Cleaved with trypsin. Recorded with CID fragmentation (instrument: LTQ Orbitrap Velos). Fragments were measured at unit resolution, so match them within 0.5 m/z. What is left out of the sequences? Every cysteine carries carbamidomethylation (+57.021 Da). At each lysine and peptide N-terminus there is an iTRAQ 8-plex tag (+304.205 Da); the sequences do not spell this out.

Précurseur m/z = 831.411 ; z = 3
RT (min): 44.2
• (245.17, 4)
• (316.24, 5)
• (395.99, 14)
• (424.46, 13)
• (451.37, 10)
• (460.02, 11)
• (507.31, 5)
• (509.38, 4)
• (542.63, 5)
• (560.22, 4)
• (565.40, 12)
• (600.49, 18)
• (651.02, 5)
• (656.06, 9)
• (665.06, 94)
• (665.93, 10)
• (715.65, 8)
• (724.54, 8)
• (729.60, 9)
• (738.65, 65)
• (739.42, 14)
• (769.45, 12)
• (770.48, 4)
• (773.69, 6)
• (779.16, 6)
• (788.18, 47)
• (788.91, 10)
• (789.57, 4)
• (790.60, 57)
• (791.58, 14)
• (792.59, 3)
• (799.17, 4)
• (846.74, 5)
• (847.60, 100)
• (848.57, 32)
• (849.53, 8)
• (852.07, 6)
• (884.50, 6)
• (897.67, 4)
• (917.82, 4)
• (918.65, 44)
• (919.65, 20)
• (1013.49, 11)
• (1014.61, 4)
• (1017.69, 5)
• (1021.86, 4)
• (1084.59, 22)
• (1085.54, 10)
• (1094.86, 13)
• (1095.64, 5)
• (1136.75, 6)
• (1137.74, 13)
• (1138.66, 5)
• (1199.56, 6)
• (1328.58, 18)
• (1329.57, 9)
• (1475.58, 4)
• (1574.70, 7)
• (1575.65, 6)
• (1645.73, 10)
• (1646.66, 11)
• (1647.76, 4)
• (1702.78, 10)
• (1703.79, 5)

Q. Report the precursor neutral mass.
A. The expression (m/z − 1.00728) × 3 evaluates to 2491.211 Da.

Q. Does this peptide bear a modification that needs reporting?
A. Yes. Mods: oxidation on M2 and oxidation on M3.

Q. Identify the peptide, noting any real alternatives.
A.
#1 GM(+15.99)M(+15.99)IDEADEFVAGPQNK [very high, 99%]

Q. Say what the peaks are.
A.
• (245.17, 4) unknown
• (316.24, 5) unknown
• (395.99, 14) y4^2
• (424.46, 13) y5^2
• (451.37, 10) y1
• (460.02, 11) y6^2
• (507.31, 5) b6^2
• (509.38, 4) unknown
• (542.63, 5) unknown
• (560.22, 4) unknown
• (565.40, 12) y2
• (600.49, 18) b8^2
• (651.02, 5) unknown
• (656.06, 9) b9-H2O^2
• (665.06, 94) b9^2
• (665.93, 10) unknown
• (715.65, 8) unknown
• (724.54, 8) unknown
• (729.60, 9) b10-H2O^2
• (738.65, 65) b10^2
• (739.42, 14) unknown
• (769.45, 12) b4
• (770.48, 4) b4 isotope
• (773.69, 6) unknown
• (779.16, 6) unknown
• (788.18, 47) b11^2
• (788.91, 10) unknown
• (789.57, 4) unknown
• (790.60, 57) y4
• (791.58, 14) y4 isotope
• (792.59, 3) unknown
• (799.17, 4) unknown
• (846.74, 5) unknown
• (847.60, 100) y5
• (848.57, 32) y5 isotope
• (849.53, 8) unknown
• (852.07, 6) b13^2
• (884.50, 6) b5
• (897.67, 4) unknown
• (917.82, 4) unknown
• (918.65, 44) y6
• (919.65, 20) y6 isotope
• (1013.49, 11) b6
• (1014.61, 4) b6 isotope
• (1017.69, 5) y7
• (1021.86, 4) unknown
• (1084.59, 22) b7
• (1085.54, 10) b7 isotope
• (1094.86, 13) unknown
• (1095.64, 5) unknown
• (1136.75, 6) unknown
• (1137.74, 13) unknown
• (1138.66, 5) unknown
• (1199.56, 6) b8
• (1328.58, 18) b9
• (1329.57, 9) b9 isotope
• (1475.58, 4) b10
• (1574.70, 7) b11
• (1575.65, 6) b11 isotope
• (1645.73, 10) b12
• (1646.66, 11) b12 isotope
• (1647.76, 4) unknown
• (1702.78, 10) b13
• (1703.79, 5) b13 isotope

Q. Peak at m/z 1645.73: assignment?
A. m/z 1645.73: b12, the first 12 residues (GMMIDEADEFVA), charge 1+.